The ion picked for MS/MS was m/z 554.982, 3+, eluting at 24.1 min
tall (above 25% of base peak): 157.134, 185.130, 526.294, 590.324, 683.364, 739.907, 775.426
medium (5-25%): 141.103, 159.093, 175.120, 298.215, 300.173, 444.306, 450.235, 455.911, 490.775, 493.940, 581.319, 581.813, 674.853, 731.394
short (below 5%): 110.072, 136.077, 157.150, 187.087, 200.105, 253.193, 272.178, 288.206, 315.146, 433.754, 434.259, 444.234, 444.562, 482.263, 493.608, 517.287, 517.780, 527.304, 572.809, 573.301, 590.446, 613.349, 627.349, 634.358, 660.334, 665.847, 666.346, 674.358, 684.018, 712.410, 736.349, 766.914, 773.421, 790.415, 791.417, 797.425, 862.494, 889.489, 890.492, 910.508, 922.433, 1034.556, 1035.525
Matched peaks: {"683.364": "y11++", "590.324": "y10++", "739.907": "y12++", "775.426": "y13++", "185.130": "b2", "526.294": "y9++", "157.134": "a2", "581.813": "y10-NH3++", "159.093": "immonium W", "444.306": "y3", "674.853": "y11-NH3++", "731.394": "y12-NH3++", "581.319": "y10-H2O++", "298.215": "b3", "175.120": "y1", "490.775": "y8++", "455.911": "y11+++", "493.940": "y12+++ M+1", "300.173": "internal-LW", "272.178": "internal-LW-CO", "766.914": "y13-NH3++", "200.105": "internal-QA", "110.072": "immonium H", "674.358": "y11-H2O++", "493.608": "y12+++", "315.146": "internal-WQ", "517.287": "b9++", "288.206": "y2", "482.263": "y8-NH3++", "517.780": "y9-NH3++", "434.259": "y7++ M+1", "433.754": "y7++", "613.349": "y5-NH3", "1034.556": "y9-NH3", "712.410": "y6-NH3"}
Best candidate: LALWQANHVADRLR - confident
Modifications: none
Molecular formula: C74H119N25O19
Calculated monoisotopic mass: 1661.9114 Da
Backbone bonds with an ion: 11 of 13
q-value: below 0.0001
Source protein: Porphobilinogen deaminase (hemC, A0A4P6HNC7)

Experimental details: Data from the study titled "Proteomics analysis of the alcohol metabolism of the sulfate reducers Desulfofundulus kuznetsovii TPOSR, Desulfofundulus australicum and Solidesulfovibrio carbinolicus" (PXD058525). Experimental condition: material: cells; genotype: wild type; treatment: electron donor: ethanol; dose: 20 mM; medium: sulfate basal medium with cobalt and vitamin B12; time: mid-exponential phase. Peptides were generated by digestion with trypsin. Instrument and fragmentation method: Orbitrap Exploris 480, HCD.